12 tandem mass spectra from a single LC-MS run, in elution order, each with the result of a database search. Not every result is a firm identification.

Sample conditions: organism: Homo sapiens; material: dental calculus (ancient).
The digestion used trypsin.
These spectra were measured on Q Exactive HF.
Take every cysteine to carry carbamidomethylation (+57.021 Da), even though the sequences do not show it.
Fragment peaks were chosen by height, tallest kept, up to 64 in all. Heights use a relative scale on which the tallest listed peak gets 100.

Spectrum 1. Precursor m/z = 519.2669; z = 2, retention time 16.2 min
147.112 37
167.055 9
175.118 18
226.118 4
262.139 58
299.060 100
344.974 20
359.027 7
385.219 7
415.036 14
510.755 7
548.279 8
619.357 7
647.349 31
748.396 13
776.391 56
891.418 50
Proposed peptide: LRDYVEDK
Estimated confidence: good
Modifications: none
Formula: C45H72N12O16
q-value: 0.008
Fragment assignments: 147.112 y(1); 262.139 y(2); 385.219 b(3); 510.755 precursor-NH3²⁺; 548.279 b(4); 619.357 a(5); 647.349 b(5); 748.396 a(6); 776.391 b(6); 891.418 b(7)

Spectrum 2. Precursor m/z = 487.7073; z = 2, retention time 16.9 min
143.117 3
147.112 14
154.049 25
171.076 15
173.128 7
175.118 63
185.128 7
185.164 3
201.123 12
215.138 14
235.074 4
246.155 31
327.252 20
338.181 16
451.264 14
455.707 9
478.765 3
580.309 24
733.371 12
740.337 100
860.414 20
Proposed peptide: SM(+15.99)CEIYR
Estimated confidence: good
Modifications: oxidation on M2
Formula: C39H63N11O14S2
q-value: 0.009
Fragment assignments: 171.076 b(2)-CH4SO; 175.118 y(1); 235.074 b(2); 338.181 y(2); 451.264 y(3); 455.707 precursor-CH4SO²⁺; 580.309 y(4); 740.337 y(5)

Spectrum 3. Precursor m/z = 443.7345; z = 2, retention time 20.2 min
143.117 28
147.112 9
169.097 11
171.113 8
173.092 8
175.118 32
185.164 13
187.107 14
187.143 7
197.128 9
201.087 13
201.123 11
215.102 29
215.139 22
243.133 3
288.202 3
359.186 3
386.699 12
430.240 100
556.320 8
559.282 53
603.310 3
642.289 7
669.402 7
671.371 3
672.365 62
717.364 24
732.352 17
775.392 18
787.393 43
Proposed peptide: VDLEGPTR
Estimated confidence: good
Modifications: none
Formula: C37H63N11O14
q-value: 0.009
Fragment assignments: 175.118 y(1); 187.107 a(2); 215.102 b(2); 215.139 int LE-CO; 243.133 int LE; 430.240 y(4); 559.282 y(5); 672.365 y(6); 787.393 y(7)

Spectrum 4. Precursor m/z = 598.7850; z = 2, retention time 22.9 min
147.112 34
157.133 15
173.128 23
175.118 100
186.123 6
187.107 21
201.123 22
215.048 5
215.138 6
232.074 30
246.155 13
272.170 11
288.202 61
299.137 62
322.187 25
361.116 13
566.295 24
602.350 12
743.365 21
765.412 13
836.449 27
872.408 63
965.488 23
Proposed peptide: ACEAYGAEVVK
Estimated confidence: firm
Modifications: only the fixed ones
Formula: C51H81N13O18S
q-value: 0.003
Fragment assignments: 147.112 y(1); 232.074 b(2); 361.116 b(3); 602.350 y(6); 765.412 y(7); 836.449 y(8); 965.488 y(9)

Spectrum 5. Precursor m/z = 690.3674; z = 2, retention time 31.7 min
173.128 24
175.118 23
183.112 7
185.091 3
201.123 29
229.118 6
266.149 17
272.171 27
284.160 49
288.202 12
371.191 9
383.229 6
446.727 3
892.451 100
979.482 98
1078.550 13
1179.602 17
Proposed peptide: VTTVSPSYAGEIR
Estimated confidence: good
Modifications: none
Formula: C60H98N16O21
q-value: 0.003
Fragment assignments: 173.128 a(2); 175.118 y(1); 183.112 b(2)-H2O; 185.091 int SP; 201.123 b(2); 284.160 b(3)-H2O; 288.202 y(2); 371.191 int VSPS; 383.229 b(4)-H2O; 446.727 y(8)²⁺; 892.451 y(8); 979.482 y(9); 1078.550 y(10); 1179.602 y(11)

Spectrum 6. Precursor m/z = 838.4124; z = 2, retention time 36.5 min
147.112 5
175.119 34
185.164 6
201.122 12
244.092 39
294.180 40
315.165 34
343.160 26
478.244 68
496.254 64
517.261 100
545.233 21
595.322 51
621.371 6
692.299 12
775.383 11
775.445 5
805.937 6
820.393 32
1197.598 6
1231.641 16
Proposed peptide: none found

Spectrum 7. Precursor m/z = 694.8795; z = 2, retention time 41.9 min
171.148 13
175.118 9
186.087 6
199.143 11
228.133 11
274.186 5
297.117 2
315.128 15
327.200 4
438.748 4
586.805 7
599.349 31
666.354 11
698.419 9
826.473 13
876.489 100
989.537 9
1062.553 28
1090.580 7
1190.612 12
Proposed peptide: VVQGEPIGTFVSR
Estimated confidence: good
Modifications: none
Formula: C62H101N17O19
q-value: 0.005
Fragment assignments: 171.148 a(2); 175.118 y(1); 186.087 int QG; 199.143 b(2); 228.133 int VQ; 297.117 int QGE-H2O; 315.128 int QGE; 327.200 b(3); 438.748 y(8)²⁺; 586.805 y(11)-H2O²⁺; 666.354 y(6); 876.489 y(8); 1062.553 y(10); 1190.612 y(11)

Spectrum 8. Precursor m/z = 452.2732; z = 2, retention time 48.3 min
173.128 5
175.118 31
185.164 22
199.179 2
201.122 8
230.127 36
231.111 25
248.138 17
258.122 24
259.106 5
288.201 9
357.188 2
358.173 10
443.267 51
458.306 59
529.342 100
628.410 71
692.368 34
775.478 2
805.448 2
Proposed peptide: QFVAGLLR
Estimated confidence: firm
Modifications: none
Formula: C42H70N12O10
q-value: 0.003
Fragment assignments: 175.118 y(1); 248.138 a(2); 258.122 b(2)-H2O; 259.106 b(2)-NH3; 288.201 y(2); 357.188 b(3)-H2O; 358.173 b(3)-NH3; 443.267 precursor-H2O²⁺; 458.306 y(4); 529.342 y(5); 628.410 y(6); 775.478 y(7)

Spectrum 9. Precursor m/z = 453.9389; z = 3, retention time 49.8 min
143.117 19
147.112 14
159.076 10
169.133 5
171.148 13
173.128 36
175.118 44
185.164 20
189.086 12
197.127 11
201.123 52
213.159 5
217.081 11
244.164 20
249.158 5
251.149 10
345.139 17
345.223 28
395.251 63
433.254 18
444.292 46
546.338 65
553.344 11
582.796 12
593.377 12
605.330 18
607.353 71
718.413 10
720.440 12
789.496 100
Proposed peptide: LSEAGIPVVHLPK
Estimated confidence: fair
Fragment assignments: 147.112 y(1); 169.133 int PV-CO; 173.128 a(2); 189.086 int SE-CO; 197.127 int PV; 201.123 b(2); 217.081 int SE; 244.164 y(2); 251.149 int HL; 345.139 int SEAG; 395.251 y(7)²⁺; 433.254 int PVVH; 546.338 int PVVHL; 593.377 y(5); 607.353 b(12)²⁺; 789.496 y(7)

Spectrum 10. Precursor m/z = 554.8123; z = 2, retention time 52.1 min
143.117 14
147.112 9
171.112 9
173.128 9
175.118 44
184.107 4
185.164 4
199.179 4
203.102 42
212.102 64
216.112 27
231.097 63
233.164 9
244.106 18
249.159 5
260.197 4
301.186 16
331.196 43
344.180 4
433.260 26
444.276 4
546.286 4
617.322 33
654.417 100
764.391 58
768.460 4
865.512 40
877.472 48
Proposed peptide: GWPNPILPSK
Estimated confidence: good
Modifications: none
Formula: C53H81N13O13
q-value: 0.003
Fragment assignments: 147.112 y(1); 216.112 a(2); 244.106 b(2); 331.196 y(3); 433.260 y(8)²⁺; 444.276 y(4); 654.417 y(6); 768.460 y(7); 865.512 y(8)

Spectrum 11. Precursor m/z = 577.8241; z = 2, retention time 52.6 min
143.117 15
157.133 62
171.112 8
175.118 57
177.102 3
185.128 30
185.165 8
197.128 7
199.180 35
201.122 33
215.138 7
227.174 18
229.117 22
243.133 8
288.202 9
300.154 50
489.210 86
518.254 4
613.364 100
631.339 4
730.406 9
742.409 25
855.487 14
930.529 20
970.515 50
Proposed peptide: unknown

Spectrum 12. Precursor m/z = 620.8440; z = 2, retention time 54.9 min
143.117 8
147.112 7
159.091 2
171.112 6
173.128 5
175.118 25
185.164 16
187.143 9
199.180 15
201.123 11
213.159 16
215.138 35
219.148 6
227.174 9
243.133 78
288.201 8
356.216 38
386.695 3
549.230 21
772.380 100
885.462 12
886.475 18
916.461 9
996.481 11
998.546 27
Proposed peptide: IELLPEEELR
Estimated confidence: good
Modifications: none
Formula: C55H93N13O19
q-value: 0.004
Fragment assignments: 175.118 y(1); 199.180 int LL-CO; 215.138 a(2); 227.174 int LL; 243.133 b(2); 288.201 y(2); 356.216 b(3); 386.695 y(6)²⁺; 772.380 y(6); 885.462 y(7); 998.546 y(8)